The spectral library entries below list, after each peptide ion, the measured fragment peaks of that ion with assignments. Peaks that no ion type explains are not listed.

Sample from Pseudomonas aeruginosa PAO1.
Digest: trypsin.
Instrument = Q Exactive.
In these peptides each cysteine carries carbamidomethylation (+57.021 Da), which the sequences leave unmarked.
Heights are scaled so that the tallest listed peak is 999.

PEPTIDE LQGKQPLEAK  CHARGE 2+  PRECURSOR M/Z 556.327
84.045, 375 "E-H2O immonium"
84.081, 252 "K-NH3 immonium"
86.097, 999 "L/I immonium"
101.072, 88 "Q immonium"
102.055, 130 "E immonium"
129.102, 476 "y1-H2O"
130.086, 203 "y1-NH3"
147.113, 429 "y1"
186.124, 124 "int. GK"
200.141, 81 "y2-H2O"
201.124, 24 "y2-NH3"
211.145, 23 "int. PL"
214.156, 36 "a2"
218.150, 653 "y2"
225.123, 266 "b2-NH3"
242.150, 514 "b2"
299.172, 112 "b3"
314.184, 66 "int. QGK"
329.184, 98 "y3-H2O"
340.188, 22 "int. PLE"
347.194, 99 "y3"
411.228, 68 "int. PLEA"
435.757, 86 "y8++"
460.281, 30 "y4"
490.780, 337 "y9-H2O++"
491.273, 403 "y9-NH3++"
499.784, 247 "y9++"
537.317, 85 "b5-H2O"
547.813, 22 "p-NH3++"
667.384, 75 "y6-H2O"
668.363, 281 "y6-NH3"
685.387, 154 "y6"
765.469, 26 "b7"
813.486, 85 "y7"
852.498, 30 "y8-H2O"
870.505, 991 "y8"
894.515, 88 "b8"
981.521, 51 "y9-NH3"
998.569, 24 "y9"
Assignment confidence: 99%

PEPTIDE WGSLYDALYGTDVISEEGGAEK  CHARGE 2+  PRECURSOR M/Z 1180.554
201.122, 29 "int. SL"
244.108, 88 "b2"
258.145, 45 "y2-H2O"
276.154, 43 "y2"
300.156, 27 "int. DAL"
313.129, 122 "b3-H2O"
331.138, 242 "b3"
350.135, 42 "int. YDA"
404.216, 33 "y4"
416.227, 29 "a4"
421.208, 33 "int. GSLY"
426.208, 53 "b4-H2O"
444.221, 38 "b4"
461.237, 260 "y5"
463.218, 44 "int. LYDA"
572.267, 38 "y6-H2O"
579.290, 89 "a5"
589.270, 99 "b5-H2O"
590.276, 238 "y6"
607.280, 126 "b5"
704.302, 105 "b6-H2O"
719.313, 121 "y7"
722.311, 45 "b6"
775.343, 116 "b7-H2O"
793.352, 139 "b7"
806.351, 520 "y8"
888.426, 88 "b8-H2O"
906.440, 126 "b8"
919.433, 232 "y9"
1018.501, 166 "y10"
1069.507, 111 "b9"
1133.536, 170 "y11"
1234.588, 155 "y12"
1273.596, 82 "y13-H2O"
1291.597, 999 "y13"
1454.664, 865 "y14"
1567.740, 383 "y15"
1638.793, 312 "y16"
1753.820, 239 "y17"
1754.820, 302 "y17 isotope"
1916.870, 166 "y18"
Assignment confidence: 99%

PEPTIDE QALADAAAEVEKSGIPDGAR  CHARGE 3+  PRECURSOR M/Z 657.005
143.081, 22 "int. AA"
157.133, 79 "int. AL-CO"
172.108, 291 "a2"
175.119, 138 "y1"
182.092, 264 "b2-H2O"
183.076, 115 "b2-NH3"
185.128, 88 "int. AL"
187.071, 75 "int. AD"
200.103, 338 "b2"
201.087, 83 "int. AE"
201.124, 21 "int. EV-CO"
229.118, 52 "int. EV"
258.108, 173 "int. ADA"
258.134, 74 "y5++"
268.165, 140 "int. GIP"
272.124, 62 "int. AAE"
295.175, 90 "b3-H2O"
296.160, 538 "b3-NH3"
300.155, 219 "int. LAD"
303.177, 696 "y3"
313.186, 268 "b3"
329.145, 124 "int. ADAA"
343.162, 45 "int. AAAE"
366.213, 60 "b4-H2O"
367.196, 151 "b4-NH3"
371.192, 81 "int. ALAD"
386.239, 48 "int. KSGI"
418.203, 27 "y4"
442.230, 95 "y9-NH3++"
450.748, 143 "y9++"
481.240, 145 "b5-H2O"
482.225, 160 "b5-NH3"
498.230, 60 "y5-NH3"
515.257, 999 "y5"
552.278, 82 "b6-H2O"
553.262, 82 "b6-NH3"
564.805, 53 "y11++"
620.321, 55 "y12-H2O++"
623.313, 114 "b7-H2O"
628.338, 70 "y6"
629.329, 135 "y12++"
633.819, 47 "b13-H2O++"
651.000, 449 "p-H2O+++"
664.843, 193 "y13++"
685.362, 450 "y7"
694.350, 128 "b8-H2O"
700.361, 270 "y14++"
735.880, 448 "y15++"
754.379, 46 "y8-H2O"
772.394, 947 "y8"
784.396, 21 "y16-H2O++"
784.884, 22 "y16-NH3++"
793.394, 561 "y16++"
823.392, 305 "b9-H2O"
825.407, 56 "b17-NH3++"
828.913, 510 "y17++"
885.453, 379 "y18++"
900.490, 425 "y9"
920.973, 61 "y19++"
921.470, 77 "y19++ isotope"
922.462, 110 "b10-H2O"
1012.496, 23 "y10-NH3"
1029.530, 478 "y10"
1051.504, 175 "b11-H2O"
1128.602, 244 "y11"
1257.643, 137 "y12"
1324.631, 21 "b14-NH3"
1328.687, 97 "y13"
1399.728, 50 "y14"
Assignment confidence: 99%

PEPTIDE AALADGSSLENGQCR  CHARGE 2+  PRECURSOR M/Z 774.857
115.087, 68 "a2"
143.082, 170 "b2"
157.134, 57 "int. AL-CO"
175.119, 138 "y1"
185.129, 190 "int. AL"
256.166, 832 "b3"
299.209, 52 "a4"
300.155, 229 "int. LAD"
327.202, 90 "b4"
335.150, 176 "y2"
371.193, 68 "int. ALAD"
442.230, 47 "b5"
520.230, 267 "y4"
634.272, 558 "y5"
763.319, 519 "y6"
876.395, 422 "y7"
963.433, 600 "y8"
1050.466, 292 "y9"
1090.470, 74 "y10-NH3"
1107.487, 955 "y10"
1205.488, 57 "y11-NH3"
1222.517, 999 "y11"
1275.535, 52 "y12-H2O"
1293.557, 626 "y12"
Assignment confidence: 99%